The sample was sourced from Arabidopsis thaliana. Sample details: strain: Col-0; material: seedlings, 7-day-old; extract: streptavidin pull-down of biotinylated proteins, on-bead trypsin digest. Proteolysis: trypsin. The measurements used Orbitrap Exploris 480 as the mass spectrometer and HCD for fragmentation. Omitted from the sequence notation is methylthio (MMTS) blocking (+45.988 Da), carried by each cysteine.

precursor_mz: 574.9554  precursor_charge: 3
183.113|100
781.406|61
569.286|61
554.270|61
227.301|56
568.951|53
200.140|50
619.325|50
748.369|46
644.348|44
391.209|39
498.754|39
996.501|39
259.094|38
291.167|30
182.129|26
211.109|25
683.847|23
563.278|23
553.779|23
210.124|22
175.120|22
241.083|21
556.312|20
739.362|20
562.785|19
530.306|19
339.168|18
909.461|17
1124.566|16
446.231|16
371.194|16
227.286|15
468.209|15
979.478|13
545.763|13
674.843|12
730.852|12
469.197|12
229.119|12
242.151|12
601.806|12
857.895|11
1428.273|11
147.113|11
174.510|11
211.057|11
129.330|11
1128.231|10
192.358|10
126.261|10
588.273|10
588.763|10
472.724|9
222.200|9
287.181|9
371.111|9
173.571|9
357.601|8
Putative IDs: {"QVEELQSQHNQNLR": 0.99}
Modifications: none
Formula: C70H115N25O26
Calculated monoisotopic mass: 1721.8445 Da
Share of listed intensity explained: 66%
Bonds covered: 10 of 13
Order taken from the database: Q1-V2, Q11-L13
Ion assignments: 175.120 (y1), 200.140 (a2), 210.124 (b2-H2O), 211.109 (b2-NH3), 229.119 (int VE), 241.083 (int EE-H2O), 242.151 (int LQ), 259.094 (int EE), 339.168 (b3-H2O), 371.194 (int ELQ), 391.209 (y6++), 468.209 (b4-H2O), 469.197 (b4-NH3), 498.754 (y8++), 530.306 (y4), 553.779 (y9-H2O++), 554.270 (y9-NH3++), 562.785 (y9++), 568.951 (precursor-H2O+++), 569.286 (precursor-NH3+++), 588.273 (b10-H2O++), 619.325 (y10++), 644.348 (y5), 674.843 (y11-H2O++), 683.847 (y11++), 739.362 (y12-H2O++), 748.369 (y12++), 781.406 (y6), 909.461 (y7), 979.478 (y8-NH3), 996.501 (y8), 1124.566 (y9)